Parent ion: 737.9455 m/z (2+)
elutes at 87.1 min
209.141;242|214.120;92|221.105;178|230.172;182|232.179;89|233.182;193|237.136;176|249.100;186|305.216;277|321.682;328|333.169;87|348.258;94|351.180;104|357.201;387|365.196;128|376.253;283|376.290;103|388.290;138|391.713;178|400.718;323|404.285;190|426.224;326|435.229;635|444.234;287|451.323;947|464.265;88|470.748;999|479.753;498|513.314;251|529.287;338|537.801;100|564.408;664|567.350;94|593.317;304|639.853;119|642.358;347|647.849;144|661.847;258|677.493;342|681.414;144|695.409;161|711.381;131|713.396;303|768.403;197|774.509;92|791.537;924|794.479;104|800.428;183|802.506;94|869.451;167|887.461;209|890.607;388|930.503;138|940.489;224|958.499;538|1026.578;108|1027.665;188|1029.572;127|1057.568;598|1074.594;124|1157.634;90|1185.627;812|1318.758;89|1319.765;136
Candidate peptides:
  [TMTpro]-VYQVTEK[TMTpro] | 90%
Mods: a TMTpro tag on the N-terminus and a TMTpro tag on K7
Elemental formula: C55[13C]14H113N11[15N]4O19
Calculated mass: 1473.8688 Da
Mass error: +5.2 ppm
Protein: Transport and Golgi organization protein 1 homolog (Mia3, Q8BI84)
Location: 1235-1241
Organism: Mus musculus
Peak annotations:
305.216,cleaved tag
376.290,a1+
404.285,b1+
451.323,y1+
567.350,b2+
681.414,y3+
695.409,b3+
794.479,b4+

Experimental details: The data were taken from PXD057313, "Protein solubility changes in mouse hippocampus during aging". This one is from Mus musculus. Experimental condition: run type: fraction series; material: hippocampus; fraction: 1. Proteins were proteolysed with trypsin. Run on Orbitrap Exploris 480, fragmented with HCD.